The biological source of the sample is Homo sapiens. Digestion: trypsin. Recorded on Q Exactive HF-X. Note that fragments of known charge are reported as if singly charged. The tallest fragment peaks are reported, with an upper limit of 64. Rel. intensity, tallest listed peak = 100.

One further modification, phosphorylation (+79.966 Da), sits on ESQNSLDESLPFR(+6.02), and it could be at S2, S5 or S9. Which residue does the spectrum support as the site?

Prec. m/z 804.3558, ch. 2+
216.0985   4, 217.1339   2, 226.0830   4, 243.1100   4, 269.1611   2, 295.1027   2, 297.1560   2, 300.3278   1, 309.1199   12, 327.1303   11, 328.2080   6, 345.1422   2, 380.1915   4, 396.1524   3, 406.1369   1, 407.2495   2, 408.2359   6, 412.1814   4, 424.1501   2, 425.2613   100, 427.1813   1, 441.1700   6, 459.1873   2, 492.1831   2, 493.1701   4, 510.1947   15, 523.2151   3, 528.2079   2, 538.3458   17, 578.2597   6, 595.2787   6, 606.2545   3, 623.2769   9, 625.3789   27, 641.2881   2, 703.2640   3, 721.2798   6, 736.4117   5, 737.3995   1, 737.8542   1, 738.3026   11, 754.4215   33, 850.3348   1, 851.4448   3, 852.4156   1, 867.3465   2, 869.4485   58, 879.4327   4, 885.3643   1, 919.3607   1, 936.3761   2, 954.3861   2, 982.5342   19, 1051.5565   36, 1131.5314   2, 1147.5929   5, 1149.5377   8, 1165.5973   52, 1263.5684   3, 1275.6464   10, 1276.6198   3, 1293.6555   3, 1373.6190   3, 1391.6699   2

The modified residue is S5: ESQNS(+79.97)LDESLPFR(+6.02). The ion evidence from b(4) at 459.1873, y(9) at 1149.5377 and y(10) at 1263.5684 matches a modified S5 and not a modification on S2. Checked against y(5) at 625.3789, y(6) at 754.4215 and y(7) at 869.4485: S5 fits, no fit for S9.

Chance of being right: 0.99
Peak annotations:
216.0985 → SQ internal
243.1100 → QN internal
327.1303 → b(3)-H2O
328.2080 → y(2)
345.1422 → b(3)
407.2495 → y(3)-H2O
408.2359 → y(3)-NH3
425.2613 → y(3)
441.1700 → b(4)-H2O
459.1873 → b(4)
528.2079 → b(5)-H3PO4
538.3458 → y(4)
625.3789 → y(5)
641.2881 → b(6)-H3PO4
736.4117 → y(6)-H2O
737.3995 → y(6)-NH3
754.4215 → y(6)
851.4448 → y(7)-H2O
852.4156 → y(7)-NH3
869.4485 → y(7)
885.3643 → b(8)-H3PO4
982.5342 → y(8)
1051.5565 → y(9)-H3PO4
1131.5314 → y(9)-H2O
1149.5377 → y(9)
1165.5973 → y(10)-H3PO4
1263.5684 → y(10)
1293.6555 → y(11)-H3PO4
1373.6190 → y(11)-H2O